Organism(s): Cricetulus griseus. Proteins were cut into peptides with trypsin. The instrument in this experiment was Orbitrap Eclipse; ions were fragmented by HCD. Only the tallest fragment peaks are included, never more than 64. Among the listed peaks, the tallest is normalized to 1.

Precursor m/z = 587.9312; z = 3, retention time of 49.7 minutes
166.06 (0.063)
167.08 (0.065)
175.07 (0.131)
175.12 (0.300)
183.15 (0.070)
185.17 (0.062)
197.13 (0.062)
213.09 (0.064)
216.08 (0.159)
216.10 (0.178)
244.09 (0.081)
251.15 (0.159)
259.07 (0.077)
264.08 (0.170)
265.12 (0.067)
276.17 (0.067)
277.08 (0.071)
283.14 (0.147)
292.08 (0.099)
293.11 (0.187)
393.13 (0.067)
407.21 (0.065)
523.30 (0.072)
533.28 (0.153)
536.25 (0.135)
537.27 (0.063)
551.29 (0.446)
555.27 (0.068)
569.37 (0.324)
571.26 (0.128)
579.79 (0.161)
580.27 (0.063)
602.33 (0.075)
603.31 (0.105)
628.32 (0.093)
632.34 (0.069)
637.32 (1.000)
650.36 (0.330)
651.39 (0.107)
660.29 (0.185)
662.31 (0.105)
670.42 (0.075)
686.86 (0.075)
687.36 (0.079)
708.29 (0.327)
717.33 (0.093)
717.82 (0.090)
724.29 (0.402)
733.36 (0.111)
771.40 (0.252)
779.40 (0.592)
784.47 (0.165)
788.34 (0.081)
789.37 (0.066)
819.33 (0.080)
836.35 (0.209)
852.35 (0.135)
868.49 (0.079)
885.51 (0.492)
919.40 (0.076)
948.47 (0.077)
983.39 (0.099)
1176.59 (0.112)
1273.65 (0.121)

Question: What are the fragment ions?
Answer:
  175.12 y1 +R
  276.17 y2 +T
  407.21 y3 +M
  536.25 y4 +E
  708.29 y6 +GD
  836.35 y7 +Q
  983.39 y8 +M(ox)
  251.15 b2 +IH
  551.29 b6
  650.36 b7 +V
  779.40 b8 +E
  819.33 y7-NH3
  533.28 b6-H2O
  523.30 a6

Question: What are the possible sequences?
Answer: IHGGSVVEM(ox)QGDEMTR
Reliability: 99%
Lower-ranked matches: none
Further peaks fit a co-eluting peptide: C(cam)MTNTPVVVR, charge 2, m/z 588.80; its peaks: b2 292.08, b3 393.13, y5 569.37, y6 670.42, y7 784.47, y8 885.51